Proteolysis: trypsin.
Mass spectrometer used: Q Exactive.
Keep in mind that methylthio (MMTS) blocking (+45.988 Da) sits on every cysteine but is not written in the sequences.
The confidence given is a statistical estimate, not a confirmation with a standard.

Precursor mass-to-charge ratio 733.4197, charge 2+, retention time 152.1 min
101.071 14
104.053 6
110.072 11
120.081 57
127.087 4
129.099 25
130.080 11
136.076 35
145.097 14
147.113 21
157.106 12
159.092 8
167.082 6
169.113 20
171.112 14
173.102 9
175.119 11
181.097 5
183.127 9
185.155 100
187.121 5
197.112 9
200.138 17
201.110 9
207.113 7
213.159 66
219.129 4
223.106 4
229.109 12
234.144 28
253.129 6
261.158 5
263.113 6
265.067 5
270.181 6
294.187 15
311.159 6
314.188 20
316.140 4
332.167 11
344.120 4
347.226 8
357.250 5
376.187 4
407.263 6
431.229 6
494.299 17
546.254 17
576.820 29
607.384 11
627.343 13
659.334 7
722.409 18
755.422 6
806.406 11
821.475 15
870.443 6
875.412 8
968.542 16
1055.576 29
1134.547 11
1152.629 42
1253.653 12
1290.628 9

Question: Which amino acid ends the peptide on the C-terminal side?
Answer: It is lysine (K).

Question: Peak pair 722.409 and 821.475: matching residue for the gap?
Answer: Gap 99.066: valine (V), residue mass 99.068.

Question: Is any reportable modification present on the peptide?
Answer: No modifications to list.

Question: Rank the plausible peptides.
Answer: VITPSFVDIFISK
Probability: 99%

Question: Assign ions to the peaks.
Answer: 147.113 [y_1] | 234.144 [y_2] | 347.226 [y_3] | 494.299 [y_4] | 607.384 [y_5] | 722.409 [y_6] | 821.475 [y_7] | 968.542 [y_8] | 1055.576 [y_9] | 1152.629 [y_10] | 576.820 [y_10++] | 1253.653 [y_11] | 627.343 [y_11++] | 213.159 [b_2] | 261.158 [IF internal] | 376.187 [DIF internal] | 431.229 [PSFV internal] | 546.254 [PSFVD internal] | 120.081 [imm. F]

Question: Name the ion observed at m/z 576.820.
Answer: The peak at m/z 576.820 comes from y_10++, that is, the last 10 residues (PSFVDIFISK), charge 2+.